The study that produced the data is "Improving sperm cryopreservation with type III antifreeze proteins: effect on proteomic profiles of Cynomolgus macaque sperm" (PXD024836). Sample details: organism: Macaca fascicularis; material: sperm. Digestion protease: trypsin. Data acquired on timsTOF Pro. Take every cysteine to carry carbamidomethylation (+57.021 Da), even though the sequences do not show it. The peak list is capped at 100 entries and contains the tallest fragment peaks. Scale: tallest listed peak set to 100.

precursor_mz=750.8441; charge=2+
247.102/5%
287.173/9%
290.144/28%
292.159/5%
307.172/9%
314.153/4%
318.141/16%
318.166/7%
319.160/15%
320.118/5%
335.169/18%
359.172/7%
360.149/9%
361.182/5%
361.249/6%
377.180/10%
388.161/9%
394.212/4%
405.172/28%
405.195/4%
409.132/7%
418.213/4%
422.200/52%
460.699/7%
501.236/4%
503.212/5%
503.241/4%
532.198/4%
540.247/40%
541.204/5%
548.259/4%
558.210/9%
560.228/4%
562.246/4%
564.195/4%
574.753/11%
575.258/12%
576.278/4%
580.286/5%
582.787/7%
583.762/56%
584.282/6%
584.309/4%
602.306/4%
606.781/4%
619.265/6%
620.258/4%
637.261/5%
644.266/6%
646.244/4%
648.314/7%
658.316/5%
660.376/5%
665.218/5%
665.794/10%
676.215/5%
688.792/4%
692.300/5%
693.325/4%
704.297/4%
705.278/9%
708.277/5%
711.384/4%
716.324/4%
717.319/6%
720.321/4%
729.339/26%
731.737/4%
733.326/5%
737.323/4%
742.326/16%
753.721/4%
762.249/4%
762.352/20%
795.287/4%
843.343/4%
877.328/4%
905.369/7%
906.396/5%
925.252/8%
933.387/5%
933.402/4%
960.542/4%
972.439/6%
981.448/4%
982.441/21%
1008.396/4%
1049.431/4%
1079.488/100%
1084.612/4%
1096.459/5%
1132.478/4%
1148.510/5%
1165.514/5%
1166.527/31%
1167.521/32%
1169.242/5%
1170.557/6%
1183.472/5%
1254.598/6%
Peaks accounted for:
319.160	y3 +GDK
648.314	y6 +TEV
762.352	y7 +N
982.441	y9 +GY
1079.488	y10 +P
540.247	y10 2+
1166.527	y11 +S
583.762	y11 2+
335.169	b2 +K(+43.01)Y
422.200	b3 +S
576.278	b5 +PG
1148.510	y11-H2O
574.753	y11-H2O 2+
575.258	y11-NH3 2+
318.141	b2-NH3
405.172	b3-NH3
501.236	b4-H2O
1165.514	b10-NH3
307.172	a2
394.212	a3
742.326	p-NH3 2+
1167.521	y11 iso1
Likeliest peptide: K(+43.01)YSPGYNTEVGDK
Certainty: 0.90
Modifications: carbamylation on K1 | Precursor error: -10.4 ppm | Explained intensity: 53% | Order not shown by the fragments: K1-Y2, T8-V10, G11-K13